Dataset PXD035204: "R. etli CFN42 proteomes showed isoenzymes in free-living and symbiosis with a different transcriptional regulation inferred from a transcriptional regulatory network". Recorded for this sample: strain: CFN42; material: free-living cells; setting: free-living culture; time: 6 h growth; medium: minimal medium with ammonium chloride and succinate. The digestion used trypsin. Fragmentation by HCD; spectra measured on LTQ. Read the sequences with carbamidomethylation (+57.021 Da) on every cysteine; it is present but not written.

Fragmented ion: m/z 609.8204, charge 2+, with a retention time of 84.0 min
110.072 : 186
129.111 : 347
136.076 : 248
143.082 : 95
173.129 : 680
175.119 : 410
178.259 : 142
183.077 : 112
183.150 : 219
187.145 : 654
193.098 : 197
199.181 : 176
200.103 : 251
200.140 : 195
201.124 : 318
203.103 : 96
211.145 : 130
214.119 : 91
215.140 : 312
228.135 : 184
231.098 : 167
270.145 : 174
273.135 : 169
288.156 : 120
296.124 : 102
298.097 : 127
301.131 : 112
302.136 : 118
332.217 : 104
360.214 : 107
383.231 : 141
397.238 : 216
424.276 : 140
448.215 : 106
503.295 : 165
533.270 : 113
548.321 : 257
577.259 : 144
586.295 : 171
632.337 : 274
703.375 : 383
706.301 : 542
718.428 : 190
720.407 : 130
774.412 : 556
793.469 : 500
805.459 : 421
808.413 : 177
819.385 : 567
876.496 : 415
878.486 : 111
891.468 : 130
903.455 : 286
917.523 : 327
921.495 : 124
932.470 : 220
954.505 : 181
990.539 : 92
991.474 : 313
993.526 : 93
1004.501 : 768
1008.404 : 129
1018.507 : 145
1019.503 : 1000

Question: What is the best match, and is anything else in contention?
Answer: TLTEAAESLGAR
How sure: very high

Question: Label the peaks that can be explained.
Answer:
- 175.119: y1
- 187.145: a2
- 215.140: b2
- 302.136: internal-TEA
- 503.295: y5
- 632.337: y6
- 703.375: y7
- 774.412: y8
- 903.455: y9
- 1004.501: y10
Likely interfering peptide: SISLIEESGER/2 at m/z 610.31, with b2 201.124, b3 288.156, y4 448.215, y5 577.259, y6 706.301, y7 819.385, y8 932.470, y9 1019.503